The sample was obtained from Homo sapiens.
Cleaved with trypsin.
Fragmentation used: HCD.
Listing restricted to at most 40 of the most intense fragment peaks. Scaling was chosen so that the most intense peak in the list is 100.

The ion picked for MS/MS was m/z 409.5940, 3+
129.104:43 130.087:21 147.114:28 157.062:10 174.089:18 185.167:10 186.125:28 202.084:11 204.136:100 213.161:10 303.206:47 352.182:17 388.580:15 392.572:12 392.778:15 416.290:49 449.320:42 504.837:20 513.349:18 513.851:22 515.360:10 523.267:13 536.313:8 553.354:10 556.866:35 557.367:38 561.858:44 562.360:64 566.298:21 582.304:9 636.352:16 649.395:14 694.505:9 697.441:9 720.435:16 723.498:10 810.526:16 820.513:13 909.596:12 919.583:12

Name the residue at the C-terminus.
Lysine [K].

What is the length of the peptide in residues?
Peptide length = 11 residues.

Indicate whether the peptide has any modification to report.
None.

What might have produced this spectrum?
NSQLRIVLVGK (near certain, 99%)

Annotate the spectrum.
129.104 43 y1-H2O
130.087 21 y1-NH3
147.114 28 y1
157.062 10 ?
174.089 18 a2
185.167 10 internal IV-CO
186.125 28 y2-H2O
202.084 11 b2
204.136 100 y2
213.161 10 internal IV
303.206 47 y3
352.182 17 ?
388.580 15 ?
392.572 12 ?
392.778 15 y7^2
416.290 49 y4
449.320 42 y8^2
504.837 20 y9-NH3^2
513.349 18 y9^2
513.851 22 y9^2 M+1
515.360 10 y5
523.267 13 ?
536.313 8 ?
553.354 10 ?
556.866 35 y10^2
557.367 38 y10^2 M+1
561.858 44 ?
562.360 64 ?
566.298 21 ?
582.304 9 b5-NH3
636.352 16 ?
649.395 14 ?
694.505 9 ?
697.441 9 ?
720.435 16 ?
723.498 10 ?
810.526 16 ?
820.513 13 ?
909.596 12 ?
919.583 12 ?

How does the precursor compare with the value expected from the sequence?
With a calculated m/z of 409.5908, the error comes to +7.7 ppm.

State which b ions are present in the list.
b2.